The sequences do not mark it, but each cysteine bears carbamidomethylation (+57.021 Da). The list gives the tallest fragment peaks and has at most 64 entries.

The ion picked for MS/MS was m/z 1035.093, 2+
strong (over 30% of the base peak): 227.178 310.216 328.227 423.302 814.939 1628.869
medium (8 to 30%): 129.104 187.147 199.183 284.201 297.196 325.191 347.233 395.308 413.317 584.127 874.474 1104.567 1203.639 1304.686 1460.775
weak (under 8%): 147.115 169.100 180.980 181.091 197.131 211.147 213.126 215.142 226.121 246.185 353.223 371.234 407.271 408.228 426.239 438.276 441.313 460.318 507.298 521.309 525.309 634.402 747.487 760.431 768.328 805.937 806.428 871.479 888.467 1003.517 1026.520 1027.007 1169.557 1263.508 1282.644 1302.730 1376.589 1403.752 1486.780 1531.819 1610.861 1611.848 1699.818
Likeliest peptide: IITIPAGVTVTENGNEITVK [99%]
Protein match: Large ribosomal subunit protein uL6 (rplF, A0AAW9K4H2)
Position in protein: 8-27
Observed mass: 2068.171 Da
Stretches of unproven order: G14-E16
Explained peaks: 129.104 -> y1-H2O, 147.115 -> y1, 169.100 -> internal PA, 187.147 -> internal IT-CO, 197.131 -> internal IT-H2O, 199.183 -> a2, 211.147 -> internal IP, 215.142 -> internal IT, 226.121 -> internal PAG, 227.178 -> b2, 246.185 -> y2, 310.216 -> b3-H2O, 325.191 -> internal PAGV, 328.227 -> b3, 347.233 -> y3, 413.317 -> a4, 423.302 -> b4-H2O, 426.239 -> internal PAGVT, 441.313 -> b4, 460.318 -> y4, 525.309 -> internal PAGVTV, 747.487 -> b8-H2O, 760.431 -> y7, 805.937 -> y16-H2O²⁺, 806.428 -> y16-NH3²⁺, 814.939 -> y16²⁺, 871.479 -> y17²⁺, 874.474 -> y8, 1003.517 -> y9, 1104.567 -> y10, 1203.639 -> y11, 1304.686 -> y12, 1403.752 -> y13, 1460.775 -> y14, 1531.819 -> y15, 1610.861 -> y16-H2O, 1611.848 -> y16-NH3, 1628.869 -> y16

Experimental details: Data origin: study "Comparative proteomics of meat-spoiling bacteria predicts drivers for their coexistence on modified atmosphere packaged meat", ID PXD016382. Experimental condition: material: bacterial cells; medium: meat simulation medium; time: exponential growth phase. The digesting enzyme was trypsin. Run on Q Exactive HF-X, fragmented with HCD.